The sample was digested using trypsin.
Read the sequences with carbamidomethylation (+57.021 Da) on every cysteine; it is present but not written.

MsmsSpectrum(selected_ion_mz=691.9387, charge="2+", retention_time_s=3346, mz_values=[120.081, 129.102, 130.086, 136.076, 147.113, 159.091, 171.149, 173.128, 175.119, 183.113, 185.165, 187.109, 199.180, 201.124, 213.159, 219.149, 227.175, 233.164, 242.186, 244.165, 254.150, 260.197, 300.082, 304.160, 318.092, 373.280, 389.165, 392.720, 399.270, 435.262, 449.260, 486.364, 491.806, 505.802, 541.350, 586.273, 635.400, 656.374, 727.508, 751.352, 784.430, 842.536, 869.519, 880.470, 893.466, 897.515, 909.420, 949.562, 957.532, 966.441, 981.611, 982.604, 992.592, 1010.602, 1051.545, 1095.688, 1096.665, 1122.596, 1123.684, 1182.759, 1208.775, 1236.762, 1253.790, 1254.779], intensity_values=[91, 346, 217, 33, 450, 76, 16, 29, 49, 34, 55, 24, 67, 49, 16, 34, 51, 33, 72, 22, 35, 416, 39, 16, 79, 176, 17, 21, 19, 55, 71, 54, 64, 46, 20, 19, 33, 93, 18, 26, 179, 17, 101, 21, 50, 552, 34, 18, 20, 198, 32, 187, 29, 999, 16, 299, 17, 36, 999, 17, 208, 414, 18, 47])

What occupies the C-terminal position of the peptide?
Lysine, written K.

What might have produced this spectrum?
LSAIRDQLLLLK
Conf.: 99%

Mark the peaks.
147.11 → y1 +K
260.20 → y2 +L
373.28 → y3 +L
486.36 → y4 +L
727.51 → y6 +QL
842.54 → y7 +D
1182.76 → y10 +AIR
635.40 → y11^2+ +S
201.12 → b2 +LS
541.35 → b5 +AIR
656.37 → b6 +D
784.43 → b7 +Q
392.72 → b7^2+
897.52 → b8 +L
449.26 → b8^2+
1010.60 → b9 +L
505.80 → b9^2+
1123.68 → b10 +L
1236.76 → b11 +L
129.10 → y1-H2O
130.09 → y1-NH3
242.19 → y2-H2O
981.61 → y8-NH3
183.11 → b2-H2O
254.15 → b3-H2O
992.59 → b9-H2O
173.13 → a2
244.17 → a3
869.52 → a8
982.60 → a9
1095.69 → a10
1208.78 → a11
199.18 → LL-CO internal
227.18 → LL internal

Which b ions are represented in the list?
b2, b5, b6, b7, b8, b9, b10 and b11.

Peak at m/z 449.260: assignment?
m/z 449.260, ion b8^2+, the first 8 residues (LSAIRDQL), charge 2+.